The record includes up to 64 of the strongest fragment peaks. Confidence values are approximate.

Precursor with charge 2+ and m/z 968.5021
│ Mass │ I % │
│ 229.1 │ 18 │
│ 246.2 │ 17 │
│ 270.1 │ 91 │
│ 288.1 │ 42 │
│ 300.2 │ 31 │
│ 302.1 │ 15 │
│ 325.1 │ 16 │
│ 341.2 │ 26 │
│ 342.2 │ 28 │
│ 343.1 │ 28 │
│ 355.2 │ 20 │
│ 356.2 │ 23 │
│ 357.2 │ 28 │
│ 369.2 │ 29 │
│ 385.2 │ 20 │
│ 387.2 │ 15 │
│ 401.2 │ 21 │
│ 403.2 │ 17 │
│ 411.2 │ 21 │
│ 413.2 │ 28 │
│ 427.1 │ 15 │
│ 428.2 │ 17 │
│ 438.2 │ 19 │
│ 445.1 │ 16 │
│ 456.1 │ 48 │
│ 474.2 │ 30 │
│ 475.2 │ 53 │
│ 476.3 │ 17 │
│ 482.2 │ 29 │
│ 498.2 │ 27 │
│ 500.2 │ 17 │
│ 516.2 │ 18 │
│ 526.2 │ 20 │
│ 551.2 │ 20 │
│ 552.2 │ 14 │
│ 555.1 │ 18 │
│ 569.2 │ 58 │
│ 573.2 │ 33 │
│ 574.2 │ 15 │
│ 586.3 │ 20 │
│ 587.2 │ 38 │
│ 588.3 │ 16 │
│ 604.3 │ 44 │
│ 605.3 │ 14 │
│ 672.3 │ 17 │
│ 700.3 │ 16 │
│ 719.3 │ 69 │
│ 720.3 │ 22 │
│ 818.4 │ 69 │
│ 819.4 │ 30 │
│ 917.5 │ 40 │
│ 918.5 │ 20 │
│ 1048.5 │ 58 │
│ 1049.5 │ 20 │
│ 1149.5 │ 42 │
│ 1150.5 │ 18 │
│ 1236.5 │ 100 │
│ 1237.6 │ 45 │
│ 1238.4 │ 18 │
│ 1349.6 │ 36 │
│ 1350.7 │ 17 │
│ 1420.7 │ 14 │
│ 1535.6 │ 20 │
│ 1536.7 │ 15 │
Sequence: SSIIDALSTMVVDETQVK (0.99)
Modifications: none
Chemical formula: C82H142N20O31S
Share of listed intensity explained: 66%
Backbone bonds with an ion: 13 of 17
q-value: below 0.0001
Source protein: Glyceraldehyde-3-phosphate dehydrogenase (Tery_3274, Q10ZD8)
Precursor neutral mass: 1934.990 Da
Residues the ladder does not order: S1-I3, T15-Q16, V17-K18
Peak annotations: 229.1 is y2-NH3+, 246.2 is y2+, 270.1 is b3-H2O+, 288.1 is b3+, 356.2 is y3-H2O+, 357.2 is y3-NH3+, 401.2 is b4+, 475.2 is y4+, 476.3 is y4+ M+1, 498.2 is b5-H2O+, 516.2 is b5+, 569.2 is b6-H2O+, 586.3 is y5-H2O+, 587.2 is b6+, 588.3 is b6+ M+1, 604.3 is y5+, 605.3 is y5+ M+1, 672.3 is a7+, 700.3 is b7+, 719.3 is y6+, 720.3 is y6+ M+1, 818.4 is y7+, 819.4 is y7+ M+1, 917.5 is y8+, 918.5 is y8+ M+1, 1048.5 is y9+, 1049.5 is y9+ M+1, 1149.5 is y10+, 1150.5 is y10+ M+1, 1236.5 is y11+, 1237.6 is y11+ M+1, 1349.6 is y12+, 1350.7 is y12+ M+1, 1420.7 is y13+, 1535.6 is y14+, 1536.7 is y14+ M+1

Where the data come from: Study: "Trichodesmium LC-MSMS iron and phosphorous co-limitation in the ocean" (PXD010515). In terms of species, the sample is from Trichodesmium erythraeum IMS101. Sample details: strain: IMS101. Digest: trypsin. The spectra were recorded on Orbitrap Fusion. Fragment masses are of low resolution, good to about 0.5 m/z.